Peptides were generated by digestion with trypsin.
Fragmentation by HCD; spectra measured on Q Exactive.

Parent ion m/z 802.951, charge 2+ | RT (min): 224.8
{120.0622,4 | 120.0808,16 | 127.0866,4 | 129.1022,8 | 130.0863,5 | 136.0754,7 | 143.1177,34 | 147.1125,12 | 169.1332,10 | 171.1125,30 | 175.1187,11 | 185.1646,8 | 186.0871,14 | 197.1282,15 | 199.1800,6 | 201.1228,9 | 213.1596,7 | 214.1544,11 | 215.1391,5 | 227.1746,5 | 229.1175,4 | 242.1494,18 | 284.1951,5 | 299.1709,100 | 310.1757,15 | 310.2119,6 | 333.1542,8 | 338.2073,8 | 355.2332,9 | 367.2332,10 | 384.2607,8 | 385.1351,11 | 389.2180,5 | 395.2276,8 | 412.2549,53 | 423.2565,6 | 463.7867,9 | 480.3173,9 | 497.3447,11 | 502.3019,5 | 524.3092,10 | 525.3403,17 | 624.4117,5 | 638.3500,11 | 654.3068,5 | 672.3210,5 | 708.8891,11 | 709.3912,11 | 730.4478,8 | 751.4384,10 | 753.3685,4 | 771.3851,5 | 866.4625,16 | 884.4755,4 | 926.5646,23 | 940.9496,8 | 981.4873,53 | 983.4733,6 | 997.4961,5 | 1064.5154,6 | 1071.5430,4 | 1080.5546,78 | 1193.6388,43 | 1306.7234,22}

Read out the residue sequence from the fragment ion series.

For the precursor at m/z 802.951 in charge state 2+, the neutral mass is 1603.887 Da.

The y series is read from the C-terminus and starts from water plus a proton (19.018):
y1 147.1125: +128.0947 = K
y2 310.1757: +163.0632 = Y
y3 423.2565: +113.0808 = L/I
y4 524.3092: +101.0527 = T
y5 638.3500: +114.0408 = N
y6 751.4384: +113.0884 = L/I
y7 866.4625: +115.0241 = D
y8 981.4873: +115.0248 = D
y9 1080.5546: +99.0673 = V
y10 1193.6388: +113.0842 = L/I
y11 1306.7234: +113.0846 = L/I
Taking the last y ion from MH+ leaves 298.17 = a stretch that the mass alone does not identify

b fragments, read from the N-terminus, starting with one proton (1.007):
b2 171.1125: +170.1052 = a gap that could be A + V, or G + L/I
b3 299.1709: +128.0584 = Q
b4 412.2549: +113.0840 = L/I
b5 525.3403: +113.0854 = L/I
b6 624.4117: +99.0714 = V

Combined: {170.1052}QLLVDDLNTLYK. These steps give only the mass of each gap. Read L as L or I.

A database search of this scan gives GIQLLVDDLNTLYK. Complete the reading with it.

GI weighs 170.106, for the gap of 170.1052.
Its calculated mass is 1603.882 Da, and the precursor gives 1603.887.

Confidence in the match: confident
Identified fragments: 147.1125 y1 +K | 310.1757 y2 +Y | 423.2565 y3 +L | 524.3092 y4 +T | 638.3500 y5 +N | 751.4384 y6 +L | 866.4625 y7 +D | 981.4873 y8 +D | 1080.5546 y9 +V | 1193.6388 y10 +L | 1306.7234 y11 +L | 171.1125 b2 +GI | 299.1709 b3 +Q | 412.2549 b4 +L | 525.3403 b5 +L | 624.4117 b6 +V | 129.1022 y1-H2O | 130.0863 y1-NH3 | 708.8891 y12-H2O++ | 395.2276 b4-NH3 | 143.1177 a2 | 384.2607 a4 | 497.3447 a5 | 185.1646 internal LV-CO | 197.1282 internal TL-H2O | 199.1800 internal LL-CO | 201.1228 internal DL-CO | 213.1596 internal LV | 214.1544 internal IQ-CO | 215.1391 internal TL | 227.1746 internal LL | 229.1175 internal DL | 242.1494 internal IQ | 355.2332 internal IQL | 136.0754 imm(Y) | 709.3912 y12-H2O++ M+1